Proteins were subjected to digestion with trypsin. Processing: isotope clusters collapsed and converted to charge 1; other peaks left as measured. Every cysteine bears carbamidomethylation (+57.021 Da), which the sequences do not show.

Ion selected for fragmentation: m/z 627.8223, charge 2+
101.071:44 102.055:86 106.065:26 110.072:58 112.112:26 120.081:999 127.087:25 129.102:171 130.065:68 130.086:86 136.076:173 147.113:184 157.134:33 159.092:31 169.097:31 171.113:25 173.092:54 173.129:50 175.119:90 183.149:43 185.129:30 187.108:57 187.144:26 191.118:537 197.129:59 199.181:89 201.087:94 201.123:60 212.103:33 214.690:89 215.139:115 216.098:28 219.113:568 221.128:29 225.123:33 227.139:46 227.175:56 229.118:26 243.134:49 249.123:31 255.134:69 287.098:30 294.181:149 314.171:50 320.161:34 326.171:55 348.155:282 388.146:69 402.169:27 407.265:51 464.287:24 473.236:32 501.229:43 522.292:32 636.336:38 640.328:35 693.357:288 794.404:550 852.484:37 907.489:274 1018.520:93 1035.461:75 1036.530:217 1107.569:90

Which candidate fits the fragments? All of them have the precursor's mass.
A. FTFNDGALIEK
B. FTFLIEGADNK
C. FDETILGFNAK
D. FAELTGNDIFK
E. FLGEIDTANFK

FAELTGNDIFK, labeled D.

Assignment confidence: 0.99
Matched peaks: 120.081 is Imm-F; 219.113 is b2; 794.404 is y7; 191.118 is a2; 693.357 is y6; 348.155 is b3; 907.489 is y8; 1036.530 is y9; 147.113 is y1; 129.102 is y1-H2O; 294.181 is y2; 215.139 is int. LT; 201.087 is int. AE; 1018.520 is y9-H2O; 1107.569 is y10; 130.086 is y1-NH3; 102.055 is Imm-E; 388.146 is int. TGND; 201.123 is int. DI-CO; 197.129 is int. LT-H2O; 173.092 is int. AE-CO; 407.265 is y3; 314.171 is int. AEL; 243.134 is int. EL; 636.336 is y5; 320.161 is a3; 225.123 is int. EL-H2O; 522.292 is y4; 287.098 is int. GND; 187.144 is int. LT-CO; 229.118 is int. DI